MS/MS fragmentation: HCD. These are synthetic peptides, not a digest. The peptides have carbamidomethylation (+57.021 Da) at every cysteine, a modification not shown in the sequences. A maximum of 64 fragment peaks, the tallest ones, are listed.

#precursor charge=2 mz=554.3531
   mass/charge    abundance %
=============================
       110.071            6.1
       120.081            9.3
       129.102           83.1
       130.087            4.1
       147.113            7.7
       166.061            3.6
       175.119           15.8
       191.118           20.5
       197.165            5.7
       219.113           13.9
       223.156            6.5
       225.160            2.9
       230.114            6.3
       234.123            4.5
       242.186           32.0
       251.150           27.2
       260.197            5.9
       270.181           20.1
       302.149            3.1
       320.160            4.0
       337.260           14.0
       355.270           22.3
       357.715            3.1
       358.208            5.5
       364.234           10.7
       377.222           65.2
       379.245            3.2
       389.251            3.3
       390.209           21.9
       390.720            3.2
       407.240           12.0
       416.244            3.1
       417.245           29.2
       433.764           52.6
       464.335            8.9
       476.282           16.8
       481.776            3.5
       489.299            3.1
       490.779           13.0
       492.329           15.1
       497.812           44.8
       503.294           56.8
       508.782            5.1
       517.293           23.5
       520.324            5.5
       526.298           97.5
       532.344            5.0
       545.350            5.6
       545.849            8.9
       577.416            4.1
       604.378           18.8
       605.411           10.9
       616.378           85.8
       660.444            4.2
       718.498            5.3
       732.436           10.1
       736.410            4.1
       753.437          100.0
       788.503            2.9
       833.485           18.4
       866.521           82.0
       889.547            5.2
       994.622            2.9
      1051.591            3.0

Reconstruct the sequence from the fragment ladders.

In neutral form, the 2+ precursor at m/z 554.3531 has a mass of 1106.692 Da.

y ladder, read from the C-terminal end, beginning with water plus a proton (19.018):
y1 175.119: +156.101 = R
y3 390.209: +215.090 = maybe N + T, or Q + S; order not shown
y4 503.294: +113.085 = L/I
y5 616.378: +113.084 = L/I
y6 753.437: +137.059 = H
y7 866.521: +113.084 = L/I
y8 994.622: +128.101 = K
Between the last y ion and the whole peptide (MH+): 113.08 = L/I

Reading the b ions from the N-terminus, with a proton (1.007) as the start:
b2 242.186: +241.179 = maybe K + L/I; order not shown
b3 355.270: +113.084 = L/I
b4 492.329: +137.059 = H
b5 605.411: +113.082 = L/I
b6 718.498: +113.087 = L/I
What is left from the last b ion to MH+ less water: 371.19 = unidentified residues

These singly charged ions give only part of the sequence: LKLHLL[215.090]R. L stands for leucine or isoleucine, which have the same mass.

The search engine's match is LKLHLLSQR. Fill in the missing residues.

SQ weighs 215.091, for the gap of 215.090.
Calculated mass 1106.692 Da; observed 1106.692 Da.

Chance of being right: 99%
Fragment matches: y6 753.44, y5 616.38, y7 866.52, y6 2+ 377.22, y4 503.29, y7 2+ 433.76, y8 2+ 497.81, b2 242.19, LH internal 251.15, b3 355.27, y3 390.21, y1 175.12, b4 492.33, b3-H2O 337.26, b5 605.41, LHL internal 364.23, a4 464.34, LH-CO internal 223.16, immonium H 110.07, parent-H2O 2+ 545.35, b6 718.50, a5 577.42, y6-NH3 736.41, KLH internal 379.25, y8-NH3 2+ 489.30, b7-NH3 788.50, y8 994.62, b2-NH3 225.16